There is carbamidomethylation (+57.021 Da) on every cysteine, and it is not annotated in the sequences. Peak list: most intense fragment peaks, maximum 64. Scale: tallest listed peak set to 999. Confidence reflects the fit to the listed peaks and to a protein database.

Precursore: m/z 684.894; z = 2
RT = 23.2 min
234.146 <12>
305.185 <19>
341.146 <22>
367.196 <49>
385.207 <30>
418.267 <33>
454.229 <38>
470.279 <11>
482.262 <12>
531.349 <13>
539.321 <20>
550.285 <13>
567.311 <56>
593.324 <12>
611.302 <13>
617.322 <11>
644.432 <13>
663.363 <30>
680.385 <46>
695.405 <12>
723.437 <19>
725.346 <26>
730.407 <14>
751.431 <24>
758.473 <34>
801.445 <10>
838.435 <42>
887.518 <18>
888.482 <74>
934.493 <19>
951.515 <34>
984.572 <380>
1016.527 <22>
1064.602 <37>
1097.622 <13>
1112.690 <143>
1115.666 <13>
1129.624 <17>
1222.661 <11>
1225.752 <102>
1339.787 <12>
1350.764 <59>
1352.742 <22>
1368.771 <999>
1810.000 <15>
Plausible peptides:
- (fo)-DLKPENLLLASK (75%)
Measured neutral mass: 1367.773 Da
Interpreted peaks:
234.146,y2
305.185,y3
418.267,y4
531.349,y5
644.432,y6
758.473,y7
887.518,y8
984.572,y9
1225.752,y11
385.207,b3
482.262,b4
611.302,b5
725.346,b6
838.435,b7
951.515,b8
1064.602,b9
1222.661,b11
367.196,b3-H2O
934.493,b8-NH3
1368.771,parent
341.146,int PEN
454.229,int PENL
567.311,int PENLL

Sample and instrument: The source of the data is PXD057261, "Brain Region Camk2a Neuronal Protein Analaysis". Sample source (organism): Mus musculus. Recorded for this sample: extract: BONCAT-labelled protein enrichment (DBCO beads). The digestion used trypsin. Instrument of acquisition: timsTOF Pro.